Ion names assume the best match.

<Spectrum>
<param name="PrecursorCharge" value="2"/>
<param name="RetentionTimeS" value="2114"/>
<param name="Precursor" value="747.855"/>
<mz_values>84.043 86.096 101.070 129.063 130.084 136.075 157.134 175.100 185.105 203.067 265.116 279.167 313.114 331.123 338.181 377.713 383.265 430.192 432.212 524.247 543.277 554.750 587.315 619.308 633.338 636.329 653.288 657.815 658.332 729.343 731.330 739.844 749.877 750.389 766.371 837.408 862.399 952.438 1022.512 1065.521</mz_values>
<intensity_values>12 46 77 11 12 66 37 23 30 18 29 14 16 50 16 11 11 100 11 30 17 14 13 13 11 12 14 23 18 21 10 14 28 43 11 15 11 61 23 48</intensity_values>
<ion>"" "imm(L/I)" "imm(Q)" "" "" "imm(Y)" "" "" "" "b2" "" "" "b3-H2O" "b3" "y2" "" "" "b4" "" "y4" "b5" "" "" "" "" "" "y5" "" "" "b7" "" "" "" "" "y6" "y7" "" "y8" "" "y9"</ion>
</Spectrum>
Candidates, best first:
1. DSQVIDALEGEYR, probability 0.99
Modifications: none; Elemental formula: C63H99N17O25; Theoretical neutral mass: 1493.6998 Da; Cleavages seen: 9 of 12; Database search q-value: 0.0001; Source protein: Polyribonucleotide nucleotidyltransferase (pnp, G4T3D9); Organism: Methylotuvimicrobium alcaliphilum; Neutral mass: 1493.695 Da; Order not fixed by the main ion series: D1-S2, G10-E11, Y12-R13

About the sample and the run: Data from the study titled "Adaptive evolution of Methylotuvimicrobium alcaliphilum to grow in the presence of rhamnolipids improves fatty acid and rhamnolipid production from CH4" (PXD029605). The sample was prepared from Methylotuvimicrobium alcaliphilum 20Z. Recorded for this sample: material: cells; medium: Pi medium with methane. Peptides were produced with trypsin as the protease. Data were collected on 6550 iFunnel Q-TOF LC/MS.